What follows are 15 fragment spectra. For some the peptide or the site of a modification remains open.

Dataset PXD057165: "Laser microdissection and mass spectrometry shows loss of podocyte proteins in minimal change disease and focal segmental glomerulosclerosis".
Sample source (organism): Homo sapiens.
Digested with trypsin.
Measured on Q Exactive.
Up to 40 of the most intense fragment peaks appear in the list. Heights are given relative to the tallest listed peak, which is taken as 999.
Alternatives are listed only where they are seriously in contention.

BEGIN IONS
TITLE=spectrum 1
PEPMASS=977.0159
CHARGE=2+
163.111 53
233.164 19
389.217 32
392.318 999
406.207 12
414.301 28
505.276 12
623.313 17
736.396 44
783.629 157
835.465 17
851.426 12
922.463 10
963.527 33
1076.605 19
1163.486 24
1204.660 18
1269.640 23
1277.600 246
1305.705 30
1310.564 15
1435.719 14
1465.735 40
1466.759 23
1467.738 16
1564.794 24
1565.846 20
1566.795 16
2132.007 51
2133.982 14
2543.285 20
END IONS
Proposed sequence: FIQVC[+57.0215]TQLQVLTEAFR
P(correct): 90%
Competing matches: -
Monoisotopic mass: 1952.0190 Da; Bond coverage: 9 of 15; Protein match: Peflin (PEF1, Q9UBV8); Stretches of unproven order: F1-Q3, T12-R16
Peak assignments: 736.396 (y6), 1465.735 (y12), 963.527 (y8), 389.217 (b3), 1305.705 (y11), 1564.794 (y13), 233.164 (a2), 1076.605 (y9), 1204.660 (y10), 835.465 (y7), 623.313 (y5)

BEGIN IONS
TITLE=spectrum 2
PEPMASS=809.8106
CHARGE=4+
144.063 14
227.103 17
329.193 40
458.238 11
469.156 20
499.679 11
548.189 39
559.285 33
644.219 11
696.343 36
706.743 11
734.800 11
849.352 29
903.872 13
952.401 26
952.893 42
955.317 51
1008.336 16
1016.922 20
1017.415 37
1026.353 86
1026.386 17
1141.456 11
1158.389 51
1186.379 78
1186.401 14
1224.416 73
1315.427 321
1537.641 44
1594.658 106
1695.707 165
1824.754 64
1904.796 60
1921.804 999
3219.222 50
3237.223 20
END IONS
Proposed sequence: C[+57.0215]SC[+57.0215]HGHSEAC[+57.0215]EPETGAC[+57.0215]QGC[+57.0215]QHHTEGPR
P(correct): 90%
Competing matches: -
Monoisotopic mass: 3235.2131 Da; Bond coverage: 13 of 27; Protein match: Basement membrane-specific heparan sulfate proteoglycan core protein (HSPG2, P98160); Stretches of unproven order: C1-E8, A16-C17, Q18-H22, G26-R28
Peak assignments: 1921.804 (y17), 1315.427 (b11), 1695.707 (y15), 1594.658 (y14), 1026.353 (b9), 1186.379 (b10), 1824.754 (y16), 1158.389 (a10), 955.317 (b8), 1537.641 (y13), 952.893 (y17-NH3^2), 329.193 (y3), 1017.415 (y18-NH3^2), 696.343 (y6), 559.285 (y5), 952.401 (y17-H2O^2), 469.156 (b8-H2O^2), 1016.922 (y18-H2O^2), 227.103 (internal-EP), 1008.336 (b9-H2O), 903.872 (y16-H2O^2), 1141.456 (y20^2), 706.743 (b12^2), 644.219 (b17^3), 458.238 (y4)

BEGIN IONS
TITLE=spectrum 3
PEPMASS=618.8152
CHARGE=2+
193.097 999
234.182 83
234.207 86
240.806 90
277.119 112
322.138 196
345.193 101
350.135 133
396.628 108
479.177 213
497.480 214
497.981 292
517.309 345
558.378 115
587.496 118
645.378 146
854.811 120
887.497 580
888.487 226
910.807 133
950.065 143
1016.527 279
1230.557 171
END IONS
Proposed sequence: GYEKDVEQLR
P(correct): 60%
Competing matches: -
Peak assignments: 193.097 (a2), 887.497 (y7), 1016.527 (y8), 322.138 (a3), 350.135 (b3)

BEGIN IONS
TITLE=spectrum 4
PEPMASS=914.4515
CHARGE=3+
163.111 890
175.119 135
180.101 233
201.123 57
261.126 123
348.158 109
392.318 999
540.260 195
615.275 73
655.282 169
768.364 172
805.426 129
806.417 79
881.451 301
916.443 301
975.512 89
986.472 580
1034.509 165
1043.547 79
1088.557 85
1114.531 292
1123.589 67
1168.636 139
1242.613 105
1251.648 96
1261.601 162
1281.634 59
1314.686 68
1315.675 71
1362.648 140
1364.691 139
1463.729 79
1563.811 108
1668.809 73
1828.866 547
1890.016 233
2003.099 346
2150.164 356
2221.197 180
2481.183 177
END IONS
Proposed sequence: IM[+15.9949]SLVDPNHSGLVTFQAFIDFMSR
P(correct): 90%
Competing matches: -
Monoisotopic mass: 2740.3353 Da; Bond coverage: 10 of 23; Protein match: Alpha-actinin-4 (ACTN4, O43707); Stretches of unproven order: I1-M2, L4-V13, A17-F18, F21-S23
Peak assignments: 986.472 (y8), 1114.531 (y9), 540.260 (y4), 768.364 (y6), 655.282 (y5), 1261.601 (y10), 1362.648 (y11), 175.119 (y1), 261.126 (b2), 348.158 (b3), 1563.811 (b15-CH4SO), 1463.729 (b14-NH3)

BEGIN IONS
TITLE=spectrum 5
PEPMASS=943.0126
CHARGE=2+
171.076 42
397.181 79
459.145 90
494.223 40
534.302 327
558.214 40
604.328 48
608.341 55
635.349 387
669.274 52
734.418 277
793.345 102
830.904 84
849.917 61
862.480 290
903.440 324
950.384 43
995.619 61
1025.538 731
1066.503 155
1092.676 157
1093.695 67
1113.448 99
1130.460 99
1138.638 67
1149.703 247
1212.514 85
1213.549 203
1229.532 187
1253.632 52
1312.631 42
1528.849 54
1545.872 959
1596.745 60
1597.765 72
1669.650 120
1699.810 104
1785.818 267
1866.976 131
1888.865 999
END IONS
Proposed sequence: [-17.0265]-QLDPGGGQGPPPVTLAAAKK
P(correct): 90%
Competing matches: -
Monoisotopic mass: 1884.0105 Da; Bond coverage: 5 of 19; Protein match: Integrin alpha-3 (ITGA3, P26006); Stretches of unproven order: Q1-D3, P4-G5, G6-Q8, P11-K20
Peak assignments: 1545.872 (y17), 1149.703 (y12), 1092.676 (y11), 793.345 (b9), 397.181 (internal-PGGGQ), 995.619 (y10), 1528.849 (y17-NH3), 494.223 (b5)

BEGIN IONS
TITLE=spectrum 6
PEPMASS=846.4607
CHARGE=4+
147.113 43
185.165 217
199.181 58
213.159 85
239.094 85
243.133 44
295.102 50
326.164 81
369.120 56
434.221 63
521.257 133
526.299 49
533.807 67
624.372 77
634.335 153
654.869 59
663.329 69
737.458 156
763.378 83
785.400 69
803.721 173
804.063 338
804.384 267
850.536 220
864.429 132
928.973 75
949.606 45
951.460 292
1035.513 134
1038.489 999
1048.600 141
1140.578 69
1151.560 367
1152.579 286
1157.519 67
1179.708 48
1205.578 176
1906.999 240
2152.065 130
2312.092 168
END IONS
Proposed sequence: IVPAKDLVLLSEIEVAQANDIISSTEISSAEK
P(correct): 90%
Competing matches: -
Monoisotopic mass: 3381.8130 Da; Bond coverage: 13 of 31; Protein match: Microtubule-associated protein 4 (MAP4, P27816); Stretches of unproven order: I1-V2, P3-D6, V8-L9, L10-I21, S29-E31
Peak assignments: 1038.489 (y10), 1151.560 (y11), 951.460 (y9), 185.165 (a2), 737.458 (b7), 634.335 (y6), 521.257 (y5), 864.429 (y8), 213.159 (b2), 763.378 (y7), 624.372 (b6), 434.221 (y4), 949.606 (b9), 243.133 (internal-EI), 147.113 (y1)

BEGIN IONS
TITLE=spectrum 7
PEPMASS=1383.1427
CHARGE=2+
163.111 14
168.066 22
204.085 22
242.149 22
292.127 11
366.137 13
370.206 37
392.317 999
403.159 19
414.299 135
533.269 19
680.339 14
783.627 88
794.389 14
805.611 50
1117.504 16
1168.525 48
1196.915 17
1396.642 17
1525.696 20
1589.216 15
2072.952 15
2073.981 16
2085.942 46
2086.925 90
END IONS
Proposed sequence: IQQYFPSNYVEDISTADFEELEK
P(correct): 90%
Competing matches: -
Monoisotopic mass: 2764.2756 Da; Bond coverage: 8 of 22; Protein match: 1-phosphatidylinositol 4,5-bisphosphate phosphodiesterase gamma-2 (PLCG2, P16885); Stretches of unproven order: I1-Q2, P6-V10, D12-I13, S14-D17, F18-K23
Peak assignments: 1168.525 (y10), 2085.942 (y18), 370.206 (b3), 242.149 (b2), 1525.696 (y13), 533.269 (b4), 1396.642 (y12), 794.389 (y6), 680.339 (b5)

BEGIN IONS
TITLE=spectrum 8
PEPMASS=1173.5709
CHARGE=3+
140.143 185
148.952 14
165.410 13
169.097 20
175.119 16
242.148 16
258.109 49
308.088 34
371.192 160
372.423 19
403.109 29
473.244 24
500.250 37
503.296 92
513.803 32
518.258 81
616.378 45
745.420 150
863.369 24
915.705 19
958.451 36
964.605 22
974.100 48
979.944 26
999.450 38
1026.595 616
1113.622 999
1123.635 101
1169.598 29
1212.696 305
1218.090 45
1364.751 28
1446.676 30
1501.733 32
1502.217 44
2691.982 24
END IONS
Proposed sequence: QELFPFGPGQGDLELEDGDDFVSPALELSGALR
P(correct): 90%
Competing matches: -
Monoisotopic mass: 3517.6889 Da; Bond coverage: 10 of 32; Protein match: Nidogen-1 (NID1, P14543); Stretches of unproven order: Q1-E2, P5-F21, P24-L26, S29-L32
Peak assignments: 1113.622 (y11), 1026.595 (y10), 1212.696 (y12), 371.192 (b3), 745.420 (y7), 503.296 (y5), 518.258 (b4), 258.109 (b2), 616.378 (y6), 500.250 (b4-H2O), 513.803 (y10^2), 403.109 (internal-DGDD), 169.097 (internal-PA), 175.119 (y1)

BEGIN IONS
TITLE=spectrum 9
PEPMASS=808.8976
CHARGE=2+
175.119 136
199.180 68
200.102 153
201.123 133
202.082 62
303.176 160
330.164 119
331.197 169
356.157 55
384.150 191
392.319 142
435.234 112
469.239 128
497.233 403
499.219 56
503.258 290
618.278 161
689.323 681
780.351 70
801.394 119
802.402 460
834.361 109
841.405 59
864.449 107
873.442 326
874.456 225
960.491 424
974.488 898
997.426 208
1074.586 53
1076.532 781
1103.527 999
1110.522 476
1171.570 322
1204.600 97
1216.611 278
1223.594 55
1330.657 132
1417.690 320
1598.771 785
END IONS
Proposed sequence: QASNLETAIADAEQR
P(correct): 99%
Competing matches: -
Monoisotopic mass: 1615.7802 Da; Bond coverage: 12 of 14; Protein match: Keratin, type II cytoskeletal 71 (KRT71, Q3SY84); Stretches of unproven order: Q1-A2, A12-E13
Peak assignments: 1103.527 (y10), 974.488 (y9), 689.323 (y6), 802.402 (y7), 497.233 (b5-NH3), 873.442 (y8), 1417.690 (y13), 503.258 (y4), 1216.611 (y11), 384.150 (b4-NH3), 618.278 (y5), 303.176 (y2), 200.102 (b2), 175.119 (y1), 1330.657 (y12), 202.082 (internal-SN)

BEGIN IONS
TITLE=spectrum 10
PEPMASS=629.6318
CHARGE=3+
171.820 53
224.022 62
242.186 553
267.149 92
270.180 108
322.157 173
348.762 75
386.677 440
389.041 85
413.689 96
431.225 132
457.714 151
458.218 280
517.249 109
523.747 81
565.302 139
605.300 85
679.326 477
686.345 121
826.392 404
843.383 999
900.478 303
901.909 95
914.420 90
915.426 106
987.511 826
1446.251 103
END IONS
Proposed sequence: HRHPDEAAFFDTASTGK
P(correct): 90%
Competing matches: -
Monoisotopic mass: 1885.8707 Da; Bond coverage: 7 of 16; Protein match: Fibrinogen alpha chain (FGA, P02671); Stretches of unproven order: H1-H3, P4-D5, D11-K17
Peak assignments: 843.383 (b7), 679.326 (y7), 386.677 (b6^2), 826.392 (y8), 322.157 (b5^2), 457.714 (b8^2), 431.225 (b3), 914.420 (b8)

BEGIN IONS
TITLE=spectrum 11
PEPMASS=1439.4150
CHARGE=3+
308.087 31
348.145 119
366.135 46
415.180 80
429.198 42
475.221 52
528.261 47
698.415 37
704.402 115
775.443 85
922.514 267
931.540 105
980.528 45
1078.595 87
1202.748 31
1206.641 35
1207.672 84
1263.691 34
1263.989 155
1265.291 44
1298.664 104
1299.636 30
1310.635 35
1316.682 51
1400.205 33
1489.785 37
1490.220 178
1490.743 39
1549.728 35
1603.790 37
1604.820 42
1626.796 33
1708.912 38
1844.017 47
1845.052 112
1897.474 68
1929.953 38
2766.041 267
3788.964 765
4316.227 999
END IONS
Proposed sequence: IEEGVPQFLVLISSGKSDDEVDDPAVELKQFGVAPFTIAR
P(correct): 60%
Competing matches: -
Peak assignments: 3788.964 (y35), 922.514 (y17^2), 704.402 (y6), 931.540 (y9), 1078.595 (y10), 775.443 (y7), 1207.672 (b11-H2O), 415.180 (internal-EEGV), 528.261 (b5), 1844.017 (y17), 429.198 (b4), 1708.912 (y32^2), 698.415 (internal-PQFLVL), 1206.641 (y11)

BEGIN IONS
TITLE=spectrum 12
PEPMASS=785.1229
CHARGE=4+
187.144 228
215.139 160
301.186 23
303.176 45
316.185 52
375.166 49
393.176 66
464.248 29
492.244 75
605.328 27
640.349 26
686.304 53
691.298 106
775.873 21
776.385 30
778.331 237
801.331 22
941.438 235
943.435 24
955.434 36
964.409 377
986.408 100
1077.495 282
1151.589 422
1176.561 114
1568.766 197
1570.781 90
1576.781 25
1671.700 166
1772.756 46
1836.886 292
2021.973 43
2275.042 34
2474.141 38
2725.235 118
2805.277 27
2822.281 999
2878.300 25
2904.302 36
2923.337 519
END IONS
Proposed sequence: TLTPGGHAEHDGQPYC[+57.0215]HKPC[+57.0215]YGILFGPK
P(correct): 90%
Competing matches: -
Monoisotopic mass: 3136.4647 Da; Bond coverage: 10 of 27; Protein match: Cysteine-rich protein 2 (CRIP2, P52943); Stretches of unproven order: T1-L2, G5-H7, A8-D11, G12-Q13, P14-Y15, C16-H17, P19-F25, G26-K28
Peak assignments: 2822.281 (y25), 2923.337 (y26), 1151.589 (y10), 1836.886 (y15), 941.438 (y25^3), 187.144 (a2), 215.139 (b2), 2725.235 (y24), 492.244 (b10-H2O^2), 686.304 (internal-PYC[+57.0215]HK), 316.185 (b3), 2021.973 (y17), 2474.141 (y21), 2805.277 (y25-NH3), 640.349 (y11^2), 1576.781 (y13), 301.186 (y3)

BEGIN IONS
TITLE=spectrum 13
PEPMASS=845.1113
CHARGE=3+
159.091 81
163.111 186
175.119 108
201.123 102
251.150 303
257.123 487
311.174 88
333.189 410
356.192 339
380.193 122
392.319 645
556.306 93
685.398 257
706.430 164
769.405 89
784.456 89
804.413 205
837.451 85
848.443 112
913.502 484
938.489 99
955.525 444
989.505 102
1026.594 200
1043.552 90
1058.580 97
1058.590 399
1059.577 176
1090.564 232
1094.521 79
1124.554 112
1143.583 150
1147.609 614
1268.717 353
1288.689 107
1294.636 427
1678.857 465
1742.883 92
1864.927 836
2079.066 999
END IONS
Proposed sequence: AGQVVTIWAAGAGATHSPPTDLVWK
P(correct): 90%
Competing matches: -
Monoisotopic mass: 2532.3125 Da; Bond coverage: 9 of 24; Protein match: Prelamin-A/C (LMNA, P02545); Stretches of unproven order: A1-Q3, A10-S17, P18-V23, W24-K25
Peak assignments: 2079.066 (y20), 1864.927 (y18), 257.123 (b3), 1678.857 (y17), 955.525 (y8), 333.189 (y2), 356.192 (b4), 804.413 (y16^2), 989.505 (y19^2), 201.123 (internal-VT), 938.489 (y8-NH3), 556.306 (b6), 837.451 (b8-H2O), 159.091 (Imm-W)

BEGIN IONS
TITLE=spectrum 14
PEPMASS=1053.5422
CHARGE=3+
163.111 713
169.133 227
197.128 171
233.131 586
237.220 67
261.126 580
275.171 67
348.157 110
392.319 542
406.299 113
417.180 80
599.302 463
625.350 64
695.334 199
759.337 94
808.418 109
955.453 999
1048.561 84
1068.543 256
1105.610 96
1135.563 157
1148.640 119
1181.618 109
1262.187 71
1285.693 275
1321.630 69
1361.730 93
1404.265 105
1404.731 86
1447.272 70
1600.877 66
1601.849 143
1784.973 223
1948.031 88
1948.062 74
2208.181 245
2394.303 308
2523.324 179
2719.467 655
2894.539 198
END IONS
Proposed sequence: ALIDM[+15.9949]YIEGIADLGEMILLLPVC[+57.0215]PPEEK
P(correct): 90%
Competing matches: -
Monoisotopic mass: 3157.6001 Da; Bond coverage: 7 of 27; Protein match: Glutathione S-transferase A1 (GSTA1, P08263); Stretches of unproven order: A1-I10, A11-D12, L13-L18, P21-V22, P24-K28
Peak assignments: 955.453 (y8), 599.302 (y5), 1068.543 (y9), 1135.563 (b10), 1181.618 (y10), 759.337 (y6), 1321.630 (b12)

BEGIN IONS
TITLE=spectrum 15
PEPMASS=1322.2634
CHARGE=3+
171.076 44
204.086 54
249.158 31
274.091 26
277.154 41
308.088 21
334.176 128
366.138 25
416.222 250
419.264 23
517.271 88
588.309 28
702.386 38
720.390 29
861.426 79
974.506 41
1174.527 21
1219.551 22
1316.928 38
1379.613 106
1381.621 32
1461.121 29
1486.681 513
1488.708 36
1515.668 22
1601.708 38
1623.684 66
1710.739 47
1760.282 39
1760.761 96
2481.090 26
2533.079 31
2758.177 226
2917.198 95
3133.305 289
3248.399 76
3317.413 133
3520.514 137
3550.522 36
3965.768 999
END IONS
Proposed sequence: LYGITTALSQC[+57.0215]PQGHNYC[+57.0215]SVNNGGC[+57.0215]THLC[+57.0215]LATPGSR
P(correct): 90%
Competing matches: -
Monoisotopic mass: 3963.7873 Da; Bond coverage: 9 of 35; Protein match: Nidogen-1 (NID1, P14543); Stretches of unproven order: L1-Y2, I4-A7, L8-N22, G23-H27, C29-L30, P33-R36
Peak assignments: 1486.681 (y14), 416.222 (y4), 334.176 (b3), 517.271 (y5), 861.426 (y8), 1623.684 (b29-H2O^2), 974.506 (y9), 277.154 (b2), 702.386 (b7-H2O), 249.158 (a2), 720.390 (b7), 588.309 (y6), 1174.527 (b21-NH3^2)